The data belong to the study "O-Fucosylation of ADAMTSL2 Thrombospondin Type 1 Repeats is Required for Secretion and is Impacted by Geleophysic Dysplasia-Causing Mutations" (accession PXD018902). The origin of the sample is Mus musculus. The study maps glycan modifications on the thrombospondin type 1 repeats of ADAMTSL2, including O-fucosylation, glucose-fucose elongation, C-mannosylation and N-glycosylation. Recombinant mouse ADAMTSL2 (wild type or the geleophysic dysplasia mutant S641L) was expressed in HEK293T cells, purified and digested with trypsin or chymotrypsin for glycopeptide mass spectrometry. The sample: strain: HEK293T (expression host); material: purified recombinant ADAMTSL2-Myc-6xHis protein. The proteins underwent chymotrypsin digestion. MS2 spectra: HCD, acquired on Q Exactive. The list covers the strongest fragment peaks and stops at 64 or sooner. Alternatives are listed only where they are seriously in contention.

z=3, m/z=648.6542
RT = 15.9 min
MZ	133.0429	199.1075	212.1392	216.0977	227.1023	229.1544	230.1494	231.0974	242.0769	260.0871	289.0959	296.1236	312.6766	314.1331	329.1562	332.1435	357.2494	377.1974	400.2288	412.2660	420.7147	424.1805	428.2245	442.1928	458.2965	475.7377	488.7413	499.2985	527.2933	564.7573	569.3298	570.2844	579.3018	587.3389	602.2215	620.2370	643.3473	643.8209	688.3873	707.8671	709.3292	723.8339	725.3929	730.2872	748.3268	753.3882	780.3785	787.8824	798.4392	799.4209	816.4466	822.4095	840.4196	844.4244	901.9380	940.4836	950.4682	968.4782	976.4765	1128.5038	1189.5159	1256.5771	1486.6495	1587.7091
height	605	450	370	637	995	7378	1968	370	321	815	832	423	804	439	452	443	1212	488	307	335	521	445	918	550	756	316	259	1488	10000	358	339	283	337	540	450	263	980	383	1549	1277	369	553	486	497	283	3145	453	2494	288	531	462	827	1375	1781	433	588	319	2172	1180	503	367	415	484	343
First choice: DGRVVPESQC(+57.02)QTETKPL
Probability: 99%
PTMs: carbamidomethylation on C10 | Cleavages seen: 13 of 16 | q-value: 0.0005 | Protein match: ADAMTS-like protein 2 (Adamtsl2, Q7TSK7) | Residues: 774-790 | Species: Mus musculus
Fragment annotation:
b5 527.2933
y2 229.1544
b7 753.3882
b9 968.4782
internal TK 230.1494
y6 688.3873
a5 499.2985
b8 840.4196
y3 357.2494
y8 976.4765
internal PE 227.1023
b4 428.2245
internal QC(+57.02) 289.0959
b8-18 822.4095
b6(2+) 312.6766
y4 458.2965
internal SQ 216.0977
Imm-C(cam) 133.0429
a9 940.4836
internal PESQ 442.1928
y5 587.3389
y7-17 799.4209
b8(2+) 420.7147
b10 1128.5038
b7(2+) 377.1974
a7 725.3929
b13 1486.6495
y7 816.4466
b3 329.1562
internal PE-28 199.1075
internal PESQC(+57.02) 602.2215
internal TET 332.1435
internal PES 314.1331
internal PES-18 296.1236
b11 1256.5771
internal TK-18 212.1392
internal TE 231.0974
y12(2+) 709.3292
b10(2+) 564.7573
b14 1587.7091
y5-18 569.3298
internal GRVV 412.2660
b9-18 950.4682
b9-18(2+) 475.7377
a4 400.2288
y7-18 798.4392
y8(2+) 488.7413